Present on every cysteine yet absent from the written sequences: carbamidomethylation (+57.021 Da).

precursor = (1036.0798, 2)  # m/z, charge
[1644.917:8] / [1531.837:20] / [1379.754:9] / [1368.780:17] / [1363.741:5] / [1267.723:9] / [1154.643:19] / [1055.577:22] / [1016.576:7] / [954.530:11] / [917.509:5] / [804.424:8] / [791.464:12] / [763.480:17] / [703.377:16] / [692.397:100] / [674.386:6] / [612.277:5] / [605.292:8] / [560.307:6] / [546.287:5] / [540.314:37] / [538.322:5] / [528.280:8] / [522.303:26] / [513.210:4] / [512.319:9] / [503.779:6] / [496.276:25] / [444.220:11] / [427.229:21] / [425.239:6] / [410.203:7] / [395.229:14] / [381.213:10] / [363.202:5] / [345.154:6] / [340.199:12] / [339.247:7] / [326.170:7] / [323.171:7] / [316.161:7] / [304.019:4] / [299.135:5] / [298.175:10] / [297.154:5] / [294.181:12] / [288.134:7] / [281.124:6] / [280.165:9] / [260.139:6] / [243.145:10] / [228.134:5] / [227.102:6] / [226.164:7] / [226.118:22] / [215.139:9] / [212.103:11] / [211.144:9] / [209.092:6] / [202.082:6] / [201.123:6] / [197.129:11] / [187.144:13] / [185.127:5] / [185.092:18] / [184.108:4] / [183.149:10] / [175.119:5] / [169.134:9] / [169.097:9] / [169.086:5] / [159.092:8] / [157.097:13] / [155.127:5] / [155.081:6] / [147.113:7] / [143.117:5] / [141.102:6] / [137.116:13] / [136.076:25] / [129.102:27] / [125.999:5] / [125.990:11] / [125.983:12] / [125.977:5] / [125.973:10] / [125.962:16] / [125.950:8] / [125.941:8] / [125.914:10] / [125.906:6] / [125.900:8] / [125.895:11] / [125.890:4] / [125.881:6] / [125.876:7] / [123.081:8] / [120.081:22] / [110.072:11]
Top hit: SPNKLYTLVTYVPVTTFK (confidence 99%)
PTMs: none | Molecular formula: C99H155N21O27 | Calculated mass: 2070.1401 Da | Error: +2.4 ppm | Bond coverage: 15 of 17 | Protein's organism: Homo sapiens | Observed mass: 2070.145 Da
Annotation: [(120.08, "immonium F"), (129.10, "y(1)-H2O+"), (136.08, "immonium Y"), (147.11, "y(1)+"), (157.10, "a(2)+"), (169.13, "internal VP-CO"), (184.11, "internal PN-CO"), (185.09, "b(2)+"), (187.14, "internal TL-CO"), (197.13, "internal VP"), (201.12, "internal VT"), (212.10, "internal PN"), (215.14, "internal TL"), (243.15, "internal NK"), (280.17, "internal PVT-H2O"), (281.12, "b(3)-H2O+"), (294.18, "y(2)+"), (298.18, "internal PVT"), (299.14, "b(3)+"), (340.20, "internal PNK"), (395.23, "y(3)+"), (410.20, "b(4)-NH3+"), (427.23, "b(4)+"), (496.28, "y(4)+"), (512.32, "a(5)+"), (522.30, "b(5)-H2O+"), (540.31, "b(5)+"), (546.29, "internal PVTTF"), (674.39, "y(6)-H2O+"), (692.40, "y(6)+"), (703.38, "b(6)+"), (791.46, "y(7)+"), (804.42, "b(7)+"), (917.51, "b(8)+"), (954.53, "y(8)+"), (1016.58, "b(9)+"), (1055.58, "y(9)+"), (1154.64, "y(10)+"), (1267.72, "y(11)+"), (1368.78, "y(12)+"), (1379.75, "b(12)+"), (1531.84, "y(13)+"), (1644.92, "y(14)+")]

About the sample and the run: The sample originates from Homo sapiens. Sample details: strain: DG75; material: Burkitt lymphoma cells; extract: phosphotyrosine enrichment; method: Q Exactive LC-MS/MS. How were the ions fragmented? By HCD.